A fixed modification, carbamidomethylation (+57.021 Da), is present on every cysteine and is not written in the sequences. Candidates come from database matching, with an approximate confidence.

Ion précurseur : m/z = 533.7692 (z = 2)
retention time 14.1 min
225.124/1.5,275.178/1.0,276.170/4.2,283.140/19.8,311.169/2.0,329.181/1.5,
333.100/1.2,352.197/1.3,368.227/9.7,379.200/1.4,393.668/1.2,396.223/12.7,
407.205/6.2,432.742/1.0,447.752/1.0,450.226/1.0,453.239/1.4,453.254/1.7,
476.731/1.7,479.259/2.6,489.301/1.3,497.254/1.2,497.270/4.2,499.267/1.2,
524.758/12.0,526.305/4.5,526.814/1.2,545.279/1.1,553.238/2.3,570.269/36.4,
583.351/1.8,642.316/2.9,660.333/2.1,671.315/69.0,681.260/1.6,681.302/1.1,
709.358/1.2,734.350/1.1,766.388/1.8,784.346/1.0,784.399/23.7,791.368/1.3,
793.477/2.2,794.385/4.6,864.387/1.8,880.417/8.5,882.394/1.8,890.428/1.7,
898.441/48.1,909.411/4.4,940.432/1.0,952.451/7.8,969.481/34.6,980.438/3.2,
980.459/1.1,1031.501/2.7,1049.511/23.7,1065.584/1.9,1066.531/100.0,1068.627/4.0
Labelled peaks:
283.140  b(3)
311.169  int. NLT-18
329.181  int. NLT
368.227  a(4)
379.200  b(4)-17
396.223  b(4)
407.205  y(3)
476.731  y(8)-17^2+
479.259  b(5)-18
497.270  b(5)
553.238  y(4)-17
570.269  y(4)
642.316  b(6)-18
660.333  b(6)
671.315  y(5)
766.388  y(6)-18
784.399  y(6)
791.368  b(7)
898.441  y(7)
952.451  y(8)-17
969.481  y(8)
1066.531  p
Candidate peptides:
* PANLTYMTR (0.99)
Molecular formula: C46H75N13O14S
Theoretical neutral mass: 1065.5277 Da
Mass error: -3.6 ppm
Intensity explained: 78%
Backbone bonds with an ion: 7 of 8
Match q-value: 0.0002
Protein's organism: Akkermansia muciniphila
Observed mass: 1065.524 Da
Peptide ends: one end was not made by the enzyme
Order not shown by the fragments: T8-R9

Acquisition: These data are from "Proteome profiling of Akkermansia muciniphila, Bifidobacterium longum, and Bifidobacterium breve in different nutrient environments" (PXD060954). The sample derives from Akkermansia muciniphila ATCC BAA-835. Sample conditions: strain: ATCC BAA-835; treatment: monoculture; medium: BHI base medium; material: cell pellet; time: 24 h. Protein cleavage by trypsin. Source instrument: timsTOF Pro.